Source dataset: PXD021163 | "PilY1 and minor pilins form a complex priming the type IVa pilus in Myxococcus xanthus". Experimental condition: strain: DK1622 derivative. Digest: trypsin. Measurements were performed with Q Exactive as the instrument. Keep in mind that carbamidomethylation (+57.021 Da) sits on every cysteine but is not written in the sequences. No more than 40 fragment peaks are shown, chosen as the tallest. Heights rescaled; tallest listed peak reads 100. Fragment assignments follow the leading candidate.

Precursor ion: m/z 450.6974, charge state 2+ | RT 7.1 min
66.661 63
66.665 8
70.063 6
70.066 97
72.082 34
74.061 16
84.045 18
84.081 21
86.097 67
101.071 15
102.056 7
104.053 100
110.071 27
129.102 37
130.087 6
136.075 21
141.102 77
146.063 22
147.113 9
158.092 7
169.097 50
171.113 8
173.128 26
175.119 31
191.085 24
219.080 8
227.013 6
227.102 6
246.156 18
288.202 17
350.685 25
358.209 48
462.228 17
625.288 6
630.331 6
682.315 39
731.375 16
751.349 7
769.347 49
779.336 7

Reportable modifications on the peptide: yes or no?
No, nothing to report.

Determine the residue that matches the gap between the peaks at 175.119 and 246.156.
Gap 71.037: alanine (A), residue mass 71.037.

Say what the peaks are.
M immonium 104.053
y7 769.347
y6 682.315
y1 175.119
a2 191.085
Y immonium 136.075
y2 246.156
E-H2O immonium 84.045
y4 462.228
b2 219.080
E immonium 102.056
y1-NH3 158.092
y5 625.288

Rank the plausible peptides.
MSGYSEAR
Conf.: 99%

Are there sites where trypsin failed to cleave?
No, none.

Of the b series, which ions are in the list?
b2.